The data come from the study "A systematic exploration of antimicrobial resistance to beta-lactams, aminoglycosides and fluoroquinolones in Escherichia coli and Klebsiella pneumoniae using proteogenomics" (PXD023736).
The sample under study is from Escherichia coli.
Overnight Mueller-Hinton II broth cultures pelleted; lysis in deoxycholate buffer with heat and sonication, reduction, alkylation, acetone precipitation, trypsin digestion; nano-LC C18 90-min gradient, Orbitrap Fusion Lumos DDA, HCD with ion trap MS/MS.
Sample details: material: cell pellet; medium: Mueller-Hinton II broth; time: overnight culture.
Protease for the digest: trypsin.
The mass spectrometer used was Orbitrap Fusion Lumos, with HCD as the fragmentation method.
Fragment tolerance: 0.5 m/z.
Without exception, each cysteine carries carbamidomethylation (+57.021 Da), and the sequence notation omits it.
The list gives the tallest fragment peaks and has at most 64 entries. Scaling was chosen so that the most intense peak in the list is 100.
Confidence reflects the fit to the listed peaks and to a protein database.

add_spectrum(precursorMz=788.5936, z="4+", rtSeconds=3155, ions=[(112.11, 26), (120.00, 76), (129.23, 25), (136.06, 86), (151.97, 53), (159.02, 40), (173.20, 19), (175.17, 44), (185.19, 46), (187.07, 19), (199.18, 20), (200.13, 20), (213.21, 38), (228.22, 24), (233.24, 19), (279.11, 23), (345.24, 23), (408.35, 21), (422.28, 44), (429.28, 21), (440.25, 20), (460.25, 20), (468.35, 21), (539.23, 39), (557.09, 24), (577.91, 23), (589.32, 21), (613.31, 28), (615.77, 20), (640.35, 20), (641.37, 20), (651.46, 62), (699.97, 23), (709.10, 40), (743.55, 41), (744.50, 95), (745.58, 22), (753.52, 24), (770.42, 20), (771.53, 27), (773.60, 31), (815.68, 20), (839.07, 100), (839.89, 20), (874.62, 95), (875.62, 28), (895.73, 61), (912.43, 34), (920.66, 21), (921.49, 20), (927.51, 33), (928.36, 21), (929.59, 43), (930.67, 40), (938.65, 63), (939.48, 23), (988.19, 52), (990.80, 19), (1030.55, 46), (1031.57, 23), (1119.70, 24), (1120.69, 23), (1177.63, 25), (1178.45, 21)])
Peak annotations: y1 +R (175.17); y6 (815.68); y6²⁺ (408.35); y11²⁺ (651.46); y12²⁺ +D (709.10); y13²⁺ +E (773.60); y14²⁺ +M (839.07); y15²⁺ +A (874.62); y16²⁺ +Q (938.65); y17²⁺ +V (988.19); y23³⁺ (895.73); b4²⁺ (199.18); b5 +A (468.35); b6 +A (539.23); b7 +T (640.35); b10 +CDD (1030.55); b11 +F (1177.63); b11²⁺ (589.32); a5 (440.25); immonium F (120.00); b10 iso1 (1031.57); b11 iso1 (1178.45)
Matches: {"HDGSAATCDDFVQAMEDASNVDLSHFRR": 0.99}
Modifications: only the fixed ones
Elemental formula: C129H195N41O48S2
Precursor error: -2.1 ppm
Cleavages seen: 14 of 27
Species: Escherichia coli
Order not shown by the fragments: H1-S4, C8-D10, A18-D22, L23-R27